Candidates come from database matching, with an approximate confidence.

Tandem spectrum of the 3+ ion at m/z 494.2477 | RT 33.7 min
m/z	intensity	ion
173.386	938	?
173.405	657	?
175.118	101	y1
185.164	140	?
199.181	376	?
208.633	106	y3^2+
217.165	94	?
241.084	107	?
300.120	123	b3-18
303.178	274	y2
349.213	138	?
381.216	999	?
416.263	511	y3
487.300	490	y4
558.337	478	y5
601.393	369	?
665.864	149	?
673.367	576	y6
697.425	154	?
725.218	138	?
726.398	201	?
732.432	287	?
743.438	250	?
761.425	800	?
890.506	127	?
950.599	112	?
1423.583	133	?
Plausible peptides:
1. STEIETFDAALQR 99%
Chemical formula: C63H101N17O24; Intensity explained: 30%; Bonds covered: 6 of 12; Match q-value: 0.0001; From protein: Peptide deformylase (def, A0A0D8FST1); Protein positions: 18-30; Organism: Ferrimicrobium acidiphilum; Observed mass: 1479.721 Da; Order not shown by the fragments: S1-F7

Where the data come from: The sample was prepared from Ferrimicrobium acidiphilum DSM 19497. Experimental condition: run type: fraction series; strain: DSM 19497; material: cells; fraction: basic reverse phase fraction 06. Digestion was done with trypsin. Data were collected with HCD fragmentation on Orbitrap Fusion.